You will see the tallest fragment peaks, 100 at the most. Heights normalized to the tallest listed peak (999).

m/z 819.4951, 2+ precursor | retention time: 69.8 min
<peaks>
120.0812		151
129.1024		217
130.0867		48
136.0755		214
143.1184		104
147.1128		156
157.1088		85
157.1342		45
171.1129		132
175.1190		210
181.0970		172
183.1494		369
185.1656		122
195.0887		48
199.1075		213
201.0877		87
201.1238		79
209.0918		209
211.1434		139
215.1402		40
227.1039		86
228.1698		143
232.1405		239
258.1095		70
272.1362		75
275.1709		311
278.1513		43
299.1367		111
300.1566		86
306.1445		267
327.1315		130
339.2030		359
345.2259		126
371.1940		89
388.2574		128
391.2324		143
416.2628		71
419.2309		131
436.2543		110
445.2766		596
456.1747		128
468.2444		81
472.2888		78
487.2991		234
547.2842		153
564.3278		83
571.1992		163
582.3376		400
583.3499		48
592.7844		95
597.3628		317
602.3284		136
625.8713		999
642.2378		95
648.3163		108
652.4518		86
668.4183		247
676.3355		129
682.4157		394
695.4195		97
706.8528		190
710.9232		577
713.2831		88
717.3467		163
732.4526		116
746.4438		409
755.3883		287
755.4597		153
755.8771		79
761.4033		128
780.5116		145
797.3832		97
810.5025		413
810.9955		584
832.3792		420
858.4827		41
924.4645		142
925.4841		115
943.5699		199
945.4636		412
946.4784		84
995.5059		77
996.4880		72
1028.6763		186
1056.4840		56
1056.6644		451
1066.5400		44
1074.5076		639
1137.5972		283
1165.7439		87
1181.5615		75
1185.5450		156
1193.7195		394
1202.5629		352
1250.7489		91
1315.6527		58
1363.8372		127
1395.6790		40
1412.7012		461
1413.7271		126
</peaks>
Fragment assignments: {"y1": 147.1128, "y3": 275.1709, "y4": 388.2574, "y5": 445.2766, "y6": 582.3376, "y7": 695.4195, "y8": 858.4827, "b6": 652.4518, "b7": 780.5116, "b8": 943.5699, "b8 2+": 472.2888, "b9": 1056.6644, "b10": 1193.7195, "b10 2+": 597.3628, "b11": 1250.7489, "b11 2+": 625.8713, "b12": 1363.8372, "b12 2+": 682.4157, "b13 2+": 710.9232, "b14 2+": 746.4438, "y1-H2O": 129.1024, "y1-NH3": 130.0867, "y2-NH3": 201.1238, "precursor-H2O 2+": 810.5025, "precursor-NH3 2+": 810.9955, "immonium Y": 136.0755}
Best match: RVVIALQYIHGIGAK, 0.99
Modifications: none | Chemical formula: C76H128N22O18 | Calculated monoisotopic mass: 1636.9777 Da | Precursor error: -1.2 ppm | Bonds covered: 9 of 14 | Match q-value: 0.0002 | Precursor neutral mass: 1636.976 Da

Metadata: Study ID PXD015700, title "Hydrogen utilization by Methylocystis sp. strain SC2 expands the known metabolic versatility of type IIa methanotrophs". The sample was prepared from Methylocystis hydrogenophila. Protein cleavage by trypsin. Instrument = Q Exactive.